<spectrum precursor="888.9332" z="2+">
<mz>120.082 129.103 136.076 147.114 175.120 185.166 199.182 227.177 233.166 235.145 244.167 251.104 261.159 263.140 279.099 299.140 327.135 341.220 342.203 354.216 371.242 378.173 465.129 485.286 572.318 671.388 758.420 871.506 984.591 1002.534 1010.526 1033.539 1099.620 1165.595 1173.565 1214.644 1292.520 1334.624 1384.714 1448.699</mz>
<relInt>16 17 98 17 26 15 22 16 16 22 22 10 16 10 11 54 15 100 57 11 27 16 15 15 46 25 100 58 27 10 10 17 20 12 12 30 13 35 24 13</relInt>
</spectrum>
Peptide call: VYDYAYYNDLGVPPK
How sure: firm
Elemental formula: C85H117N17O25
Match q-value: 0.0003
Stretches of unproven order: V1-Y2, Y4-A5, Y7-V12
Peak identities: y1+ = 147.11; y2+ = 244.17; y3+ = 341.22; y9+ = 1002.53; y10+ = 1165.60; b2+ = 263.14; b3+ = 378.17; y1-H2O+ = 129.10; y7-H2O++ = 354.22; a2+ = 235.15; immonium Y = 136.08

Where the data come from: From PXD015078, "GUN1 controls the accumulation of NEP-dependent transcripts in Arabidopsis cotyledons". Material from Arabidopsis thaliana was analysed. Conditions of this sample: strain: Col-0; genotype: wild type; material: seedlings (cotyledons); treatment: lincomycin; time: 6 days after sowing; extract: soluble protein fraction. Proteins were cut into peptides with trypsin. Instrument for these spectra: Q Exactive.